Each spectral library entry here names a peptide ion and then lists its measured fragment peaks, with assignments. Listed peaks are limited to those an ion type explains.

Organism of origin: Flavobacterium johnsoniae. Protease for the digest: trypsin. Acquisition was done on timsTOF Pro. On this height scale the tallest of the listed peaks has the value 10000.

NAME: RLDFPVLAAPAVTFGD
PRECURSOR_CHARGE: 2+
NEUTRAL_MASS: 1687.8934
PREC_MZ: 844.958
# Peak m/z;int;label
983.57;10000;b9
706.34;5835;y7
1351.75;3613;b13
841.49;2546;b7
1333.76;2014;b13-H2O
625.87;1458;b12 2+
777.39;1373;y8
338.14;1356;y3
576.33;1351;b11 2+
439.18;1100;y4
1250.71;1016;b12
1080.62;1000;b10
912.54;853;b8
385.21;835;b3
667.88;765;b13-NH3 2+
728.42;750;b6
Conf.: near certain, 99%